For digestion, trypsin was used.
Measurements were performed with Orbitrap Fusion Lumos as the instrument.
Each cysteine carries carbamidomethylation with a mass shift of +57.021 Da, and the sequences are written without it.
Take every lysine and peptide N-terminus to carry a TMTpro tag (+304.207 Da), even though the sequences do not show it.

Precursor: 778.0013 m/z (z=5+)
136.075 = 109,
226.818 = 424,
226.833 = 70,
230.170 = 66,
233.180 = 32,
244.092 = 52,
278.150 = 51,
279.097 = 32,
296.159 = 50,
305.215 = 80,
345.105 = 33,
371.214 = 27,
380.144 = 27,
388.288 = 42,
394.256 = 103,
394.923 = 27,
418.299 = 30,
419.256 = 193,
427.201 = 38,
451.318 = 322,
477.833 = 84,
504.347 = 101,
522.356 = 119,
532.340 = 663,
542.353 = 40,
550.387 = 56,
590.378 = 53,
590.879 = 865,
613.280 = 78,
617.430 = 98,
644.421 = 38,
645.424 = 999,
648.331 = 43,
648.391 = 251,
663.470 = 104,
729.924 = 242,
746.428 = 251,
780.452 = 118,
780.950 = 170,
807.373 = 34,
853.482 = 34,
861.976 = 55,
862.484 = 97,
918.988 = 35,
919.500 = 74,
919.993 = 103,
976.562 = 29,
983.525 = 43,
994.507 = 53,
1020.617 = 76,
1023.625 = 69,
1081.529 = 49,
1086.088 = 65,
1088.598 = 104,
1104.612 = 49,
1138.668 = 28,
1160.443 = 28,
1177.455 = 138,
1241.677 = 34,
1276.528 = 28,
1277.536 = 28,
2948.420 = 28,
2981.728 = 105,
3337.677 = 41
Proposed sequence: NLIPPTMWGYNDDVQDYTYDPEKAK
Estimated probability: 99%
Alternatives: none
Molecular formula: C158[13C]21H268N34[15N]6O53S; Calculated monoisotopic mass: 3884.9753 Da; Bond coverage: 14 of 24; Measured neutral mass: 3884.970 Da; Residues the ladder does not order: P4-V14
Ion assignments:
m/z 645.42: b3
m/z 590.88: y5++
m/z 532.34: b2
m/z 451.32: y1
m/z 648.39: y6++
m/z 729.92: y7++
m/z 419.26: b1
m/z 780.95: y8++ isotope
m/z 522.36: y2
m/z 780.45: y8++
m/z 136.08: Imm-Y
m/z 919.99: y10++ isotope
m/z 394.26: y5+++
m/z 504.35: a2
m/z 617.43: a3
m/z 862.48: y9++ isotope
m/z 477.83: y3++
m/z 305.22: tag ion
m/z 613.28: internal-PPTMW
m/z 919.50: y10++
m/z 861.98: y9++
m/z 244.09: internal-QD
m/z 278.15: internal-PPT-H2O
m/z 296.16: internal-PPT
m/z 983.53: y11++
m/z 542.35: y4++
m/z 427.20: internal-PPTM
m/z 345.11: internal-NDD
m/z 279.10: internal-DY
m/z 380.14: internal-DYT